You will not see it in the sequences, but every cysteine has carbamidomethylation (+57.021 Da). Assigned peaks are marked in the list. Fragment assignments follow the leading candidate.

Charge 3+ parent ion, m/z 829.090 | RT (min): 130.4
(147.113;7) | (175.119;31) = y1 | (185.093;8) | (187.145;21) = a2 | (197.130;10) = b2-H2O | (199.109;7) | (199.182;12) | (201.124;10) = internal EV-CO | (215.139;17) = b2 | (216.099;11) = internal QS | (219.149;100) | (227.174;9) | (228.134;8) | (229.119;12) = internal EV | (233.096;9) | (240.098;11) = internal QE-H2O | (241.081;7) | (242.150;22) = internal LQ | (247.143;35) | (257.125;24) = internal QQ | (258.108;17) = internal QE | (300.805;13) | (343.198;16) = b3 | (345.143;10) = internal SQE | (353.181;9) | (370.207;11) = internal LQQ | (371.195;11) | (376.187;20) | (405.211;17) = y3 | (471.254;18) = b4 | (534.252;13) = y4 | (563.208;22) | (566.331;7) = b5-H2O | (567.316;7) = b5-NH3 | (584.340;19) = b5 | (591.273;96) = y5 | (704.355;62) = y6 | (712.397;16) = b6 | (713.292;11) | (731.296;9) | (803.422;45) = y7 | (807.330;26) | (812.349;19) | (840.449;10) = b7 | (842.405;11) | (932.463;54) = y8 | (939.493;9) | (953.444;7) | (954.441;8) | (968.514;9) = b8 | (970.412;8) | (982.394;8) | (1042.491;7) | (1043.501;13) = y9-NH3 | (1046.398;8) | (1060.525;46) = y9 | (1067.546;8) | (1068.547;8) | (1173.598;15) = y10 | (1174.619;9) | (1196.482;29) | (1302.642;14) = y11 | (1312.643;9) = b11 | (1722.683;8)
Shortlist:
1) TLQQLQQQSQELQEVLGETER: 99%
Mods: none | Theoretical neutral mass: 2484.2456 Da | Explained intensity: 60% | Backbone bonds with an ion: 17 of 20 | Observed mass: 2484.248 Da | Order not fixed by the main ion series: T1-L2, S9-Q10, T19-E20

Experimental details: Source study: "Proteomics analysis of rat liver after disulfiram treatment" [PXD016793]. Biological source: Rattus norvegicus. Sample details: strain: Sprague-Dawley; material: liver; treatment: disulfiram; dose: 100 mg/kg body weight; medium: standard diet; time: 12 weeks. The enzyme used for digestion was trypsin. MS2 spectra: HCD, acquired on Q Exactive.